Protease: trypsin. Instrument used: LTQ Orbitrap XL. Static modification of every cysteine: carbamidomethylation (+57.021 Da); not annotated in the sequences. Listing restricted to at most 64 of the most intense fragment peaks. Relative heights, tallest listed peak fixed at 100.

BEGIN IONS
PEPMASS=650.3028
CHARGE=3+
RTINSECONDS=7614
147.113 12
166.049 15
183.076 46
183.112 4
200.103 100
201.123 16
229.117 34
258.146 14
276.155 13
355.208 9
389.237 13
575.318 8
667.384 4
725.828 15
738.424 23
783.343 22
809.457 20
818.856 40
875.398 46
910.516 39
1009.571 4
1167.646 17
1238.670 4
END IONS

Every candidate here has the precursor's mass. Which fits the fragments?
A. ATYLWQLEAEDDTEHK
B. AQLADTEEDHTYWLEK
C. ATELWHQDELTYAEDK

B - AQLADTEEDHTYWLEK. Matched b and y ion counts: 1 for A, 9 for B and 1 for C.

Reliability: 99%
Matched peaks: 200.103: b2, 183.076: b2-NH3, 875.398: y14^2, 818.856: y13^2, 783.343: y12^2, 725.828: y11^2, 258.146: y2-H2O, 389.237: y3, 276.155: y2, 147.113: y1, 575.318: y4